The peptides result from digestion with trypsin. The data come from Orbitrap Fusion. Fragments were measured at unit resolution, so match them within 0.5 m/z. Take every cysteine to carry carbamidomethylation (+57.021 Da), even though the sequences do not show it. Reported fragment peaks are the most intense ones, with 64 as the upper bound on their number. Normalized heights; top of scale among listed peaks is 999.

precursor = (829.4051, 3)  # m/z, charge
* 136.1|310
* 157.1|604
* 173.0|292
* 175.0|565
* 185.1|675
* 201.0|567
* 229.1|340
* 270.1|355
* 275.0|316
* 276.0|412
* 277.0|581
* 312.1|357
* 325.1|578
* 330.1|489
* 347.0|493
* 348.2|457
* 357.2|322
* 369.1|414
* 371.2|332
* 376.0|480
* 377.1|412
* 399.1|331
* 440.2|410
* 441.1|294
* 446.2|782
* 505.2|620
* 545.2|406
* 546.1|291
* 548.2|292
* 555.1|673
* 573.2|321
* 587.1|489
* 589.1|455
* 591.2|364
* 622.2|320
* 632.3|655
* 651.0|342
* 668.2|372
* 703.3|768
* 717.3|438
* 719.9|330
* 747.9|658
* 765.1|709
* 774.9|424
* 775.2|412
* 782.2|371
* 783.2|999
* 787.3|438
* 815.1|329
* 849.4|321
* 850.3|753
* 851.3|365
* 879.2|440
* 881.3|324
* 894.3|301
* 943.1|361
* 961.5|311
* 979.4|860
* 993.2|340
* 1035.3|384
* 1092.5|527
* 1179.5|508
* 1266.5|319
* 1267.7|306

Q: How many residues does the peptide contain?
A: 22 amino acid residues.

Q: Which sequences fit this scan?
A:
1) DLM[Oxidation]EYDPINLSSIEFASVVAEK: confident

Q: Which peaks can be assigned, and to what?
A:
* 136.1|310 immonium Y
* 157.1|604 ?
* 173.0|292 ?
* 175.0|565 ?
* 185.1|675 ?
* 201.0|567 a2
* 229.1|340 b2
* 270.1|355 ?
* 275.0|316 ?
* 276.0|412 y2
* 277.0|581 ?
* 312.1|357 ?
* 325.1|578 ?
* 330.1|489 ?
* 347.0|493 y3
* 348.2|457 ?
* 357.2|322 ?
* 369.1|414 ?
* 371.2|332 ?
* 376.0|480 b3
* 377.1|412 ?
* 399.1|331 ?
* 440.2|410 ?
* 441.1|294 ?
* 446.2|782 y4
* 505.2|620 b4
* 545.2|406 y5
* 546.1|291 ?
* 548.2|292 ?
* 555.1|673 ?
* 573.2|321 ?
* 587.1|489 ?
* 589.1|455 ?
* 591.2|364 ?
* 622.2|320 ?
* 632.3|655 y6
* 651.0|342 ?
* 668.2|372 b5
* 703.3|768 y7
* 717.3|438 ?
* 719.9|330 ?
* 747.9|658 y14²⁺
* 765.1|709 ?
* 774.9|424 ?
* 775.2|412 ?
* 782.2|371 ?
* 783.2|999 b6
* 787.3|438 ?
* 815.1|329 ?
* 849.4|321 ?
* 850.3|753 y8
* 851.3|365 y8 iso1
* 879.2|440 ?
* 881.3|324 ?
* 894.3|301 ?
* 943.1|361 ?
* 961.5|311 ?
* 979.4|860 y9
* 993.2|340 b8
* 1035.3|384 ?
* 1092.5|527 y10
* 1179.5|508 y11
* 1266.5|319 y12
* 1267.7|306 y12 iso1

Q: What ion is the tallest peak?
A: What appears at m/z 783.2 is b6, namely the first 6 residues (DLMEYD), charge 1+.

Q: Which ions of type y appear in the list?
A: y2, y3, y4, y5, y6, y7, y8, y9, y10, y11, y12 and y14.

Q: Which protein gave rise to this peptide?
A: protein O-GlcNAc transferase (Tery_2387, Q112G9), residues 170 to 191.

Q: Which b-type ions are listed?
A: b2, b3, b4, b5, b6 and b8.